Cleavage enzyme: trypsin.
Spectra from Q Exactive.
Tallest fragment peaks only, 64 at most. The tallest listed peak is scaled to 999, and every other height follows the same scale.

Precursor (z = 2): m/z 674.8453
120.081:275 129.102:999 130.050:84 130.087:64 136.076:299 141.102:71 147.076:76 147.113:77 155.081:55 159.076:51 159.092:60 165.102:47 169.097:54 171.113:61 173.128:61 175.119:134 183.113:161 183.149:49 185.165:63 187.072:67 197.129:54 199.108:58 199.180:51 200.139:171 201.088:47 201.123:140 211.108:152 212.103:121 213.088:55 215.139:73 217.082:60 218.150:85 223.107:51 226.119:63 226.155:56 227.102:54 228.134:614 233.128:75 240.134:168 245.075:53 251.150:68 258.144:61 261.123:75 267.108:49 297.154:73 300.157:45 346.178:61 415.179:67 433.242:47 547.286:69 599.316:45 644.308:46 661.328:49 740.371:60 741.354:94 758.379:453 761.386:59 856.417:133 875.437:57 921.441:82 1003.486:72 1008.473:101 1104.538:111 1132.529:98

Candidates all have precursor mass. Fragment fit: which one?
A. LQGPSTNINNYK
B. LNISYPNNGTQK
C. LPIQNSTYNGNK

LNISYPNNGTQK, listed as B.

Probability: 99%
Peak identities: y1-H2O = 129.10, y1-NH3 = 130.09, Imm-Y = 136.08, y1 = 147.11, a2 = 200.14, b2-NH3 = 211.11, b2 = 228.13, y2-NH3 = 258.14, y4 = 433.24, y5 = 547.29, y6-NH3 = 644.31, y6 = 661.33, y7-H2O = 740.37, y7-NH3 = 741.35, y7 = 758.38, y8 = 921.44, y9 = 1008.47, y10-NH3 = 1104.54